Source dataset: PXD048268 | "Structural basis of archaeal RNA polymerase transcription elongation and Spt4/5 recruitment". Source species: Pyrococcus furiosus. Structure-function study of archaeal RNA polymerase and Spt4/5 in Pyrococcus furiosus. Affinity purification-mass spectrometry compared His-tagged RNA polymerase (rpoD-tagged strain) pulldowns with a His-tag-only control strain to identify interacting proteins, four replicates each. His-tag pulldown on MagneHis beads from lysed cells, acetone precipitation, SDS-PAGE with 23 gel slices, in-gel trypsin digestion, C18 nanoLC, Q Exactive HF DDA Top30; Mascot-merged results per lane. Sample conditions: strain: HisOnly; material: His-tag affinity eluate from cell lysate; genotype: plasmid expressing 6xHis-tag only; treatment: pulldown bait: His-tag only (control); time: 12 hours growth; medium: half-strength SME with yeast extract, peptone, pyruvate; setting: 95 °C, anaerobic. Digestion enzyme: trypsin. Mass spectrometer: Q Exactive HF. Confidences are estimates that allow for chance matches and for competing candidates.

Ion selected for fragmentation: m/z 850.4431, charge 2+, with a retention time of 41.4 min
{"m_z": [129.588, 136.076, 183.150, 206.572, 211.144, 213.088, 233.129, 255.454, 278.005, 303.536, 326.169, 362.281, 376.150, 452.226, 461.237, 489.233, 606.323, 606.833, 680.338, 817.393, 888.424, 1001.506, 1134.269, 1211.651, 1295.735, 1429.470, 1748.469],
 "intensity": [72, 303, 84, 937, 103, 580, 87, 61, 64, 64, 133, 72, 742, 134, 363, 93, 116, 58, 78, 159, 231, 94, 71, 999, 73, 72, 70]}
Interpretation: YPDIPIIAHVEGGYR
Certainty: almost certain, 99%
Alternatives: none
Precursor mass error: -0.8 ppm
Intensity explained: 73%
Bonds covered: 7 of 14
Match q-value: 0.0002
Taxon: Pyrococcus furiosus
Precursor neutral mass: 1698.872 Da
Peak labels: 136.076 -> imm Y, 183.150 -> internal-IP-CO, 211.144 -> internal-IP, 213.088 -> internal-PD, 233.129 -> a2, 326.169 -> internal-PDI, 376.150 -> b3, 452.226 -> y4, 461.237 -> a4, 489.233 -> b4, 606.323 -> y11++, 680.338 -> y6, 817.393 -> y7, 888.424 -> y8, 1001.506 -> y9, 1211.651 -> y11